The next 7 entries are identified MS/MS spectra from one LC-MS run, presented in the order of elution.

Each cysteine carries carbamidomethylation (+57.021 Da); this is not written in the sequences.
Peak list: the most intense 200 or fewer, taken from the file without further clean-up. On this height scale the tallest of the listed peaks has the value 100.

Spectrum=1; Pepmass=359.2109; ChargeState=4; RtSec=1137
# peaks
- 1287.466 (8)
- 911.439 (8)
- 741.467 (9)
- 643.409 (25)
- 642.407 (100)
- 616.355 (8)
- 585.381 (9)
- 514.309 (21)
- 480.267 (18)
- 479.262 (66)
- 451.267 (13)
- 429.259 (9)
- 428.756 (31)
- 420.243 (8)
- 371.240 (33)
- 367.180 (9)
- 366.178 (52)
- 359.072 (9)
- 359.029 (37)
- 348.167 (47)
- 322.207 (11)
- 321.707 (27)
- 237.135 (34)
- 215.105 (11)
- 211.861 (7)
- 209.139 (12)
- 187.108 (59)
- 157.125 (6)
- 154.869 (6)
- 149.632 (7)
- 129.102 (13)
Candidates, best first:
* HVEIVDVGKRPGK 0.99
Precursor neutral mass: 1432.814 Da | Order not fixed by the main ion series: H1-V2, K9-K13
Peak labels: 585.38: y5, 642.41: y6, 321.71: y6++, 371.24: y7++, 428.76: y8++, 237.14: b2, 366.18: b3, 479.26: b4, 129.10: y1-H2O, 187.11: y2-NH3, 420.24: y8-NH3++, 348.17: b3-H2O, 209.14: a2, 451.27: a4, 215.11: internal-VD, 322.21: y6++ isotope, 367.18: b3 isotope, 429.26: y8++ isotope, 480.27: b4 isotope, 643.41: y6 isotope

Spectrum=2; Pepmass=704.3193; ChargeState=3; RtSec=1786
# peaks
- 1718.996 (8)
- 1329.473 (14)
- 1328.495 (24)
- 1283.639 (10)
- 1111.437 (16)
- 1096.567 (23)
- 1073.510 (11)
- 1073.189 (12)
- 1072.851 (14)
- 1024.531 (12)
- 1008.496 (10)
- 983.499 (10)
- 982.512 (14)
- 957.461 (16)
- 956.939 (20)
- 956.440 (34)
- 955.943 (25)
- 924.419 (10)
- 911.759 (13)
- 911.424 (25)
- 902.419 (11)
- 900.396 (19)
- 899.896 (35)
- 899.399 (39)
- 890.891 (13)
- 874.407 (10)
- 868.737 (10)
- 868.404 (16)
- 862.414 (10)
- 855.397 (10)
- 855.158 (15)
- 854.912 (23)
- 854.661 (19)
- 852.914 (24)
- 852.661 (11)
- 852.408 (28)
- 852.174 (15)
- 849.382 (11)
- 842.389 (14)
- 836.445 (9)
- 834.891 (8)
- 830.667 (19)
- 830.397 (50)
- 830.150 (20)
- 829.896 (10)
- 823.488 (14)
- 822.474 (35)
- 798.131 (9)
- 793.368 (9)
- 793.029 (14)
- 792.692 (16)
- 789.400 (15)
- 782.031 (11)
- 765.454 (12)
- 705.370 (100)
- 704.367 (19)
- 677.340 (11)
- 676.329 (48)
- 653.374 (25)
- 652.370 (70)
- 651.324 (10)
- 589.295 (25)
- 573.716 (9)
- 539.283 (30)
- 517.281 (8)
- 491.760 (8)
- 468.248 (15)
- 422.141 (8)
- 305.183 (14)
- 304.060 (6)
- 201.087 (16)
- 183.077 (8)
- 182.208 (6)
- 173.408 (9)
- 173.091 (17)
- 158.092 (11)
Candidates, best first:
* EALDDM[Oxidation]HATECGILAYSAK 0.99
Precursor neutral mass: 2109.936 Da | Order not fixed by the main ion series: E1-A2, D4-H7, A8-E10, S17-K19
Peak labels: 305.18: y3, 468.25: y4, 539.28: y5, 652.37: y6, 765.45: y7, 822.47: y8, 982.51: y9, 491.76: y9++, 1283.64: y12, 899.40: y16++, 955.94: y17++, 201.09: b2, 890.89: y16-NH3++, 183.08: b2-H2O, 1111.44: b10-H2O, 1328.50: b12-H2O, 173.09: a2, 653.37: y6 isotope, 899.90: y16++ isotope, 900.40: y16++ 2nd isotope, 956.44: y17++ isotope, 956.94: y17++ 2nd isotope

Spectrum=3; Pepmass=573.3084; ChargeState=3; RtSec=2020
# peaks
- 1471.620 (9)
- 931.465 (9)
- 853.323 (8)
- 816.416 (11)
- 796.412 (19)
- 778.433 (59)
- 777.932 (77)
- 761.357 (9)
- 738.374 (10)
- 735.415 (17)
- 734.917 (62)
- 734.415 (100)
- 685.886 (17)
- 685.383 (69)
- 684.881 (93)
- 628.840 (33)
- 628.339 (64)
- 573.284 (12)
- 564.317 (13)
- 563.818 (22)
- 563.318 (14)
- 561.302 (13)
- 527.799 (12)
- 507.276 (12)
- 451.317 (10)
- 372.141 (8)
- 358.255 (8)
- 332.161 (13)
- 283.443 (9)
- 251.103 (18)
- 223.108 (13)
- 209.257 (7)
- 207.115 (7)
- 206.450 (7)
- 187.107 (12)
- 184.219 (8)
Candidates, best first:
* YSVLELEEPRDLVR 0.90
Precursor neutral mass: 1716.903 Da | Order not fixed by the main ion series: E7-R14
Peak labels: 507.28: y8++, 563.82: y9++, 628.34: y10++, 684.88: y11++, 734.42: y12++, 777.93: y13++, 251.10: b2, 332.16: b3-H2O, 816.42: b7-H2O, 223.11: a2, 187.11: internal-SV, 564.32: y9++ isotope, 628.84: y10++ isotope, 685.38: y11++ isotope, 685.89: y11++ 2nd isotope, 734.92: y12++ isotope, 735.42: y12++ 2nd isotope, 778.43: y13++ isotope

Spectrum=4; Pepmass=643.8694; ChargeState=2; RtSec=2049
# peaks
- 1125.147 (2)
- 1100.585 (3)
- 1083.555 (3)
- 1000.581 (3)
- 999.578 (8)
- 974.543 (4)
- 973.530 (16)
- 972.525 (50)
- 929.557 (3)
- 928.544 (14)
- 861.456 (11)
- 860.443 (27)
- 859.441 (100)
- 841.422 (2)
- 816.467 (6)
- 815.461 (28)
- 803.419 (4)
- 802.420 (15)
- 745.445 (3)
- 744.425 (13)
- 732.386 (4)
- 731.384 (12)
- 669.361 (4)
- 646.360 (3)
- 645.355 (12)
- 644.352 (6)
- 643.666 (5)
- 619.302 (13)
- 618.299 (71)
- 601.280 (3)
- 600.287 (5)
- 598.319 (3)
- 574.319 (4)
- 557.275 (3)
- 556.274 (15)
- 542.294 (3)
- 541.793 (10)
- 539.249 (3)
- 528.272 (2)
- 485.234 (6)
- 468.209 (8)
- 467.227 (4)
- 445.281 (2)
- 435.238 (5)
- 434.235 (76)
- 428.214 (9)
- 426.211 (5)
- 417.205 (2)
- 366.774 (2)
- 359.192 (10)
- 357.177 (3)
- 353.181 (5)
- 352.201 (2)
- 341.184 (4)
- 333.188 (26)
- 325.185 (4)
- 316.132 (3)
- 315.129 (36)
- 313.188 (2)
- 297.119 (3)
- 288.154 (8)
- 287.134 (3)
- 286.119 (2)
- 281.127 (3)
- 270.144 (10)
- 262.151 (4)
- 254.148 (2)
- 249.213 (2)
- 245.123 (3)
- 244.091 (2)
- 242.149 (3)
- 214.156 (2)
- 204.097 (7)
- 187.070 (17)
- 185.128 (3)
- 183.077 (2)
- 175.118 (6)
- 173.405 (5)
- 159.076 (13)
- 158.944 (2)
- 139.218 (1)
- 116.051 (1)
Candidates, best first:
* SSLAIAVAENIAK 0.90
Precursor neutral mass: 1285.724 Da | Order not fixed by the main ion series: S1-L3, V7-A8, N10-K13
Peak labels: 445.28: y4, 574.32: y5, 744.43: y7, 815.46: y8, 928.54: y9, 999.58: y10, 288.15: b3, 359.19: b4, 270.14: b3-H2O, 341.18: b4-H2O, 816.47: y8 isotope, 1000.58: y10 isotope

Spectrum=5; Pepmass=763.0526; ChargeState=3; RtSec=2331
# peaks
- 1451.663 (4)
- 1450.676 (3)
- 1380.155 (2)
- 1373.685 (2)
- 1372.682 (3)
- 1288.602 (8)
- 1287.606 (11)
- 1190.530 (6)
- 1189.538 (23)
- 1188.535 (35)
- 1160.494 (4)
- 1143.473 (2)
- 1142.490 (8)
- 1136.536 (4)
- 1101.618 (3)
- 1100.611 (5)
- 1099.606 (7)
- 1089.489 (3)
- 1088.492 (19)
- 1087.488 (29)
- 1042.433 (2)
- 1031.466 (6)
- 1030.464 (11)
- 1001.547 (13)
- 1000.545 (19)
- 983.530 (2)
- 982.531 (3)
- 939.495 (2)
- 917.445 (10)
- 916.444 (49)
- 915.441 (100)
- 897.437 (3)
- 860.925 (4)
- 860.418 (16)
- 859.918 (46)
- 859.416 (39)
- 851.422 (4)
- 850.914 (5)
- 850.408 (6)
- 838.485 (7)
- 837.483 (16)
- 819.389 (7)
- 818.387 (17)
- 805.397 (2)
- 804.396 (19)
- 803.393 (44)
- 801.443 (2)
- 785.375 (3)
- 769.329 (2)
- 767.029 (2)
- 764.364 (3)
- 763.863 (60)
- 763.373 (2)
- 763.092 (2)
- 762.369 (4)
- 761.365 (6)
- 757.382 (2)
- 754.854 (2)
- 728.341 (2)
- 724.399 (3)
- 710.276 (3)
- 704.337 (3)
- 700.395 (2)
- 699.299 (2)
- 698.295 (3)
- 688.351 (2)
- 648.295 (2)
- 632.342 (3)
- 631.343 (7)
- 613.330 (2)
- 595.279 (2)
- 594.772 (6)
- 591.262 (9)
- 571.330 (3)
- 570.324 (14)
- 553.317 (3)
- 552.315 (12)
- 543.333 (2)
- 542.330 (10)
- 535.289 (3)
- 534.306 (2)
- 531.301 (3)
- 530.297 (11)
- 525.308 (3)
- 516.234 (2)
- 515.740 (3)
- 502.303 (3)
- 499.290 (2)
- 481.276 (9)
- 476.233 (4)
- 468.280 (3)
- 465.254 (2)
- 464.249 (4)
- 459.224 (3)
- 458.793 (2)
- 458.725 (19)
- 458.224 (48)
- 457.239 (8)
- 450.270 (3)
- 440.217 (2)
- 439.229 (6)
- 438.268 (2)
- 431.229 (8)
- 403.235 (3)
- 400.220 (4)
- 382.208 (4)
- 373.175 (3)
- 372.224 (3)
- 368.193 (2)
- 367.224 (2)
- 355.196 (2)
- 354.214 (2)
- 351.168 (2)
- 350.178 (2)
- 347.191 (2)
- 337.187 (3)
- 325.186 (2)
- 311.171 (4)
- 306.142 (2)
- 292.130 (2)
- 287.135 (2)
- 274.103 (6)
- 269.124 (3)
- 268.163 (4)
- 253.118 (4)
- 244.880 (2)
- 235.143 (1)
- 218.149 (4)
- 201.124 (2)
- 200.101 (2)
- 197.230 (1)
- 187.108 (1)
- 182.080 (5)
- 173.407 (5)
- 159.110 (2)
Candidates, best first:
* AGASLGIPGLYVTGDPGGIDEEAK 0.99
Precursor neutral mass: 2286.136 Da | Order not fixed by the main ion series: A1-A3, P8-G9, A23-K24
Peak labels: 218.15: y2, 347.19: y3, 476.23: y4, 591.26: y5, 704.34: y6, 761.37: y7, 818.39: y8, 915.44: y9, 458.22: y9++, 1030.46: y10, 515.74: y10++, 1087.49: y11, 1188.54: y12, 594.77: y12++, 1287.61: y13, 1450.68: y14, 859.42: y17++, 200.10: b3, 287.14: b4, 400.22: b5, 457.24: b6, 570.32: b7, 724.40: b9, 837.48: b10, 1000.55: b11, 1099.61: b12, 201.12: y2-NH3, 897.44: y9-H2O, 850.41: y17-H2O++, 269.12: b4-H2O, 382.21: b5-H2O, 439.23: b6-H2O, 552.32: b7-H2O, 982.53: b11-H2O, 372.22: a5, 542.33: a7, 757.38: parent-NH3+++, 268.16: internal-GIP, 274.10: internal-TGD, 325.19: internal-GIPG, 431.23: internal-PGLY, 530.30: internal-PGLYV, 631.34: internal-PGLYVT, 458.73: y9++ isotope, 459.22: y9++ 2nd isotope, 531.30: internal-PGLYV isotope, 543.33: a7 isotope, 553.32: b7-H2O isotope, 571.33: b7 isotope, 595.28: y12++ isotope, 632.34: internal-PGLYVT isotope, 762.37: y7 isotope, 763.37: y7 2nd isotope, 819.39: y8 isotope, 838.49: b10 isotope, 850.91: y17-H2O++ isotope, 851.42: y17-H2O++ 2nd isotope, 859.92: y17++ isotope, 860.42: y17++ 2nd isotope, 860.93: y17++ 3rd isotope, 916.44: y9 isotope, 917.45: y9 2nd isotope, 983.53: b11-H2O isotope, 1001.55: b11 isotope, 1031.47: y10 isotope, 1088.49: y11 isotope, 1089.49: y11 2nd isotope, 1100.61: b12 isotope, 1101.62: b12 2nd isotope, 1189.54: y12 isotope, 1288.60: y13 isotope

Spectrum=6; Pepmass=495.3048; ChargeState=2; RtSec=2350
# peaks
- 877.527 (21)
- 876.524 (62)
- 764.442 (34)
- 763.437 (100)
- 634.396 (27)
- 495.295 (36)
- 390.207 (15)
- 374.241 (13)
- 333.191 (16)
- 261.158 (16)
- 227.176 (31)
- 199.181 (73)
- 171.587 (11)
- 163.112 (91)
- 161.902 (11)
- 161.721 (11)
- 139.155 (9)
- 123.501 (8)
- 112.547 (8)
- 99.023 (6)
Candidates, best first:
* ILEFLLNK 0.99
Precursor neutral mass: 988.595 Da | Order not fixed by the main ion series: F4-L5, N7-K8
Peak labels: 261.16: y2, 374.24: y3, 634.40: y5, 763.44: y6, 876.52: y7, 227.18: b2, 199.18: a2, 390.21: internal-LEF, 764.44: y6 isotope, 877.53: y7 isotope

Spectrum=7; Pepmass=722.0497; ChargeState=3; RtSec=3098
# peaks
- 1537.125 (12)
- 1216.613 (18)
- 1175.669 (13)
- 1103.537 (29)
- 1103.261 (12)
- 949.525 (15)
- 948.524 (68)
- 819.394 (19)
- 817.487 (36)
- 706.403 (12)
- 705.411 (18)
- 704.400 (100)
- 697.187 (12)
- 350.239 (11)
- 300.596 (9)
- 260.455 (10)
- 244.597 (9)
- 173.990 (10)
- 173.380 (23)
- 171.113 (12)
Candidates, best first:
* VAEFGSVEVANLMIPELFAK 0.90
Precursor neutral mass: 2163.127 Da | Order not fixed by the main ion series: V1-A2, E3-E8, V9-A10, P15-K20
Peak labels: 704.40: y6, 817.49: y7, 948.52: y8, 1175.67: y10, 171.11: b2, 819.39: b8, 1103.54: b11, 1216.61: b12, 949.53: y8 isotope

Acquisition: Organism(s): Ferrimicrobium acidiphilum DSM 19497. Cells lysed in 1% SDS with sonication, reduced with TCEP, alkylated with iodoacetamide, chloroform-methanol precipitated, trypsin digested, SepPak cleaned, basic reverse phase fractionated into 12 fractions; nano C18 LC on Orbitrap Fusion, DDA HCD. Proteolysis was carried out with trypsin. Precursors were fragmented using HCD; instrument: Orbitrap Fusion.